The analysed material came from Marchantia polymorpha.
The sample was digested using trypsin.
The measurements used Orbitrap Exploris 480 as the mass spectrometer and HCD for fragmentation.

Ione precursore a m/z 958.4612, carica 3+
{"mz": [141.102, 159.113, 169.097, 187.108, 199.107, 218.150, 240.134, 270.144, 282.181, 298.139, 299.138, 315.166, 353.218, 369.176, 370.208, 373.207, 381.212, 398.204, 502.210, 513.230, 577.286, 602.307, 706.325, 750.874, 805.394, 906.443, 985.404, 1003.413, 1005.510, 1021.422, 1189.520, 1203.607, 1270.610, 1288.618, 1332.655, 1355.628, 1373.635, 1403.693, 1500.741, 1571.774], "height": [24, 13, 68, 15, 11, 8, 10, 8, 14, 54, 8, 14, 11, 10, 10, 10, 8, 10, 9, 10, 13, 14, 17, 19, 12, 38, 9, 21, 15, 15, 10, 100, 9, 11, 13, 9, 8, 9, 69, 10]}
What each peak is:
159.113,a2
169.097,b2-H2O
187.108,b2
199.107,internal PT
218.150,y2
240.134,internal APA
282.181,internal PAL
298.139,b3-NH3
315.166,b3
353.218,internal APAL
369.176,internal APAE
513.230,b5-H2O
577.286,y5
602.307,y11(2+)
706.325,y6
750.874,y14(2+)
805.394,y7
906.443,y8
1003.413,b11-H2O
1005.510,y9
1021.422,b11
1189.520,b13
1203.607,y11
1332.655,y12
1355.628,b15-H2O
1373.635,b15
1403.693,y13
1500.741,y14
1571.774,y15
Match: SVQSEMGGSSAPALAPAEPTVTVETEEAK
Probability: 99%
Other candidates: nothing close
Modifications: none | Calculated mass: 2872.3648 Da | Precursor error: -1.1 ppm | Matched intensity: 84% | Backbone bonds with an ion: 15 of 28 | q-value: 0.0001 | From protein: Nuclear/nucleolar GTPase 2 (AXG93_4343s1040, A0A176VU66) | Position in protein: 578-606 | Taxon: Marchantia polymorpha | Measured neutral mass: 2872.362 Da